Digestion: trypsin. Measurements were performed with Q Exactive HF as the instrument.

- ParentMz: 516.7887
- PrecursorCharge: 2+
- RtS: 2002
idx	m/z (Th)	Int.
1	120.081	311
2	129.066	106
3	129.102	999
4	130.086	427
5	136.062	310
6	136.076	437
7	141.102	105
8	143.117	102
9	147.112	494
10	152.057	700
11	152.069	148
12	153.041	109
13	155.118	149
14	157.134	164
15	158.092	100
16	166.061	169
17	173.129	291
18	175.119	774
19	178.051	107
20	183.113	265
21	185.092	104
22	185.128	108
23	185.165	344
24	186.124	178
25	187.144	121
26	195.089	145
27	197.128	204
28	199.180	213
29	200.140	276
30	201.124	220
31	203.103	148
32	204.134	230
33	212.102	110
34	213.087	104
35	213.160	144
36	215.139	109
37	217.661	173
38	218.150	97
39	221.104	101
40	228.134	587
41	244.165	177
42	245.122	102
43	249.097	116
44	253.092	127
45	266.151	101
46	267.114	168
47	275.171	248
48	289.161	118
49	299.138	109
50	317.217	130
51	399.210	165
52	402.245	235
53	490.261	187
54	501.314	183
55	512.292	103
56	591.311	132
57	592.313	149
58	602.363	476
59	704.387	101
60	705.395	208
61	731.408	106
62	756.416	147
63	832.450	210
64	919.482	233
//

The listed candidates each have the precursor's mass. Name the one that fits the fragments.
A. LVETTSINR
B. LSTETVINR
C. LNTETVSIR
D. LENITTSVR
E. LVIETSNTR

B, LSTETVINR. Per candidate, the matched b and y ions number 5 for A, 9 for B, 4 for C, 2 for D and 3 for E.

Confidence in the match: 0.99
Labelled peaks:
- 175.12: y1
- 289.16: y2
- 402.25: y3
- 501.31: y4
- 602.36: y5
- 731.41: y6
- 832.45: y7
- 919.48: y8
- 201.12: b2
- 158.09: y1-NH3
- 183.11: b2-H2O
- 173.13: a2